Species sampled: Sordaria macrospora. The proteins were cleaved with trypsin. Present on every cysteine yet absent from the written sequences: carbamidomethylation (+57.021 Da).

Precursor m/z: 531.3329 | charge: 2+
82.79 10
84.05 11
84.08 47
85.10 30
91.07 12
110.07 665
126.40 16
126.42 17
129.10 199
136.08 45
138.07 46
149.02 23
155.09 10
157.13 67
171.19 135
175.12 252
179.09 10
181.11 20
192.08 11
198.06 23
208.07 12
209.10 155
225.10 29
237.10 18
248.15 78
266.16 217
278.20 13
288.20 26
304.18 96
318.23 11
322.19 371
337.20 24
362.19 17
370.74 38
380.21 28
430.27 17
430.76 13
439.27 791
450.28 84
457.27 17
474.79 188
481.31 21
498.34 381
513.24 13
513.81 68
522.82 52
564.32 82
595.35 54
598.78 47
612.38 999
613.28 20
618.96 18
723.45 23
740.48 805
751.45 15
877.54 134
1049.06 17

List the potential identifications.
LAHKNPLIR 99%

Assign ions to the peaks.
m/z 84.08: K-NH3 immonium
m/z 110.07: H immonium
m/z 157.13: a2
m/z 175.12: y1
m/z 181.11: internal AH-CO
m/z 209.10: internal AH
m/z 266.16: internal HK
m/z 288.20: y2
m/z 304.18: b3-H2O
m/z 322.19: b3
m/z 337.20: internal AHK
m/z 370.74: y6^2
m/z 380.21: internal HKN
m/z 430.76: y7-NH3^2
m/z 439.27: y7^2
m/z 450.28: b4
m/z 474.79: y8^2
m/z 481.31: y4-NH3
m/z 498.34: y4
m/z 522.82: prec-NH3^2
m/z 564.32: b5
m/z 595.35: y5-NH3
m/z 612.38: y5
m/z 723.45: y6-NH3
m/z 740.48: y6
m/z 877.54: y7

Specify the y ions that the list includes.
y1, y2, y4, y5, y6, y7 and y8.

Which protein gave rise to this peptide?
26S proteasome regulatory subunit RPN1 (SMACR_04798, A0A8S9A7L0), residues 478 to 486.